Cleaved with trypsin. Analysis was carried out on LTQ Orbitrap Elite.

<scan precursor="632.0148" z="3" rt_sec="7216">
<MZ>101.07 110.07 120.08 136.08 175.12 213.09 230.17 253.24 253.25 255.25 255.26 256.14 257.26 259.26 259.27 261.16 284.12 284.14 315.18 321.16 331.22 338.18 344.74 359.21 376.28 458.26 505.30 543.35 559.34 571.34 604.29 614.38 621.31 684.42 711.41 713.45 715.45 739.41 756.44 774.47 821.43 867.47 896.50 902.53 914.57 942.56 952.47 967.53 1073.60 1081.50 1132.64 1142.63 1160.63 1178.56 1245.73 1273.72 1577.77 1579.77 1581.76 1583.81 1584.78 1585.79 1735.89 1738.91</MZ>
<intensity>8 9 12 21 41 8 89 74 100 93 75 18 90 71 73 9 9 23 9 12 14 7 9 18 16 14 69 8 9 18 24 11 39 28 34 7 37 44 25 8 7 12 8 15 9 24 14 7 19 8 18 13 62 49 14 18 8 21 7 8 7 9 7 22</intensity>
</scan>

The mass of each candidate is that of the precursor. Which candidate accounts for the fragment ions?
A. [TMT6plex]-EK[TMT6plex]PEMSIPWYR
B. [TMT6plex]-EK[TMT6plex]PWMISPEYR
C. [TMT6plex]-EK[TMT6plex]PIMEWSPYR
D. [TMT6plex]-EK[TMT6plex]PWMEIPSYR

A
b and y ions matched to peaks: 12 for A, 5 for B, 5 for C and 5 for D.

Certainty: 99%
Peak identities:
| m/z | ion |
|---|---|
| 136.08 | Y immonium |
| 175.12 | y1 |
| 230.17 | cleaved tag |
| 321.16 | y2-NH3 |
| 331.22 | a1 |
| 338.18 | y2 |
| 359.21 | b1 |
| 604.29 | y4-NH3 |
| 621.31 | y4 |
| 821.43 | y6 |
| 914.57 | a4 |
| 942.56 | b4 |
| 952.47 | y7 |
| 1073.60 | b5 |
| 1081.50 | y8 |
| 1132.64 | a6 |
| 1142.63 | b6-H2O |
| 1160.63 | b6 |
| 1178.56 | y9 |
| 1245.73 | a7 |
| 1273.72 | b7 |